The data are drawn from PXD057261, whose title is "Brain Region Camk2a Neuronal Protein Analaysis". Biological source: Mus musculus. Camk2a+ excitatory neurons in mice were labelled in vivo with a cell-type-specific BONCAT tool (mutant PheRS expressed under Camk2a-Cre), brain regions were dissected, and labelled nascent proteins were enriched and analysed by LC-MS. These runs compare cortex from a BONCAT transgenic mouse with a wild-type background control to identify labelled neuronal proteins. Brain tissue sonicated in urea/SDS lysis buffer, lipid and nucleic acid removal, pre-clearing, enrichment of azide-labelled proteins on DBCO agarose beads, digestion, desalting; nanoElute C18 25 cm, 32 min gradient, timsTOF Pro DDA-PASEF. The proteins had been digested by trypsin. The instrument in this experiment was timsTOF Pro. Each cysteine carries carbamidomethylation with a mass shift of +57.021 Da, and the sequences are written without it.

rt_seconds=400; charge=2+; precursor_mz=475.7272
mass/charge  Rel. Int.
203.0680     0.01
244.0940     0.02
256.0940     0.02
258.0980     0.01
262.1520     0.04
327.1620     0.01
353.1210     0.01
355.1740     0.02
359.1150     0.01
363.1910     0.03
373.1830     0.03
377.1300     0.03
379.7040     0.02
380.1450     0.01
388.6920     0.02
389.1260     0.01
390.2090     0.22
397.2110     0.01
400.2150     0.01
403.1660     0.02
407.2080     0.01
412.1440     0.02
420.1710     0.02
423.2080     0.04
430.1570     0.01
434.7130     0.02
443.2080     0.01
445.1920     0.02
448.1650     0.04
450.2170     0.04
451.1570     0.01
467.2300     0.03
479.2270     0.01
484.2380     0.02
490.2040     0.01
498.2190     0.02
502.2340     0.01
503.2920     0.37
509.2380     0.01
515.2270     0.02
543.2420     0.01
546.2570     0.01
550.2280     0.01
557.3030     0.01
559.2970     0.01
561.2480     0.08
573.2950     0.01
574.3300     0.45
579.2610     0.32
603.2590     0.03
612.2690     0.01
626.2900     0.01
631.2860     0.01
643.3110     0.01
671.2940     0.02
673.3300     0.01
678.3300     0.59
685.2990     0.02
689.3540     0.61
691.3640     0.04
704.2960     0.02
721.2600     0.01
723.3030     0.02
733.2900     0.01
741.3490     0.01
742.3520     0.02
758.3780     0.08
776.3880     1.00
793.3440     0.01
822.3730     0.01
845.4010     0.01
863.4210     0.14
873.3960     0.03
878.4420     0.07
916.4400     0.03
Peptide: SSSDALQSR (0.99)
PTMs: none | Chemical formula: C36H63N13O17 | Precursor error: -7.0 ppm | Explained intensity: 64% | Bonds covered: 7 of 8 | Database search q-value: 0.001 | Protein: Serine incorporator 5 (Serinc5, Q8BHJ6) | Protein's organism: Mus musculus | Measured neutral mass: 949.440 Da
Ions assigned:
776.3880: y7+
689.3540: y6+
574.3300: y5+
503.2920: y4+
390.2090: y3+
863.4210: y8+
561.2480: b6+
758.3780: y7-H2O+
448.1650: b5+
423.2080: y8-H2O++
262.1520: y2+
377.1300: b4+
373.1830: y3-NH3+
244.0940: b3-H2O+
420.1710: a5+
671.2940: b7-H2O+
430.1570: b5-H2O+
845.4010: y8-H2O+
543.2420: b6-H2O+
557.3030: y5-NH3+
400.2150: int ALQS
203.0680: int SD
359.1150: b4-H2O+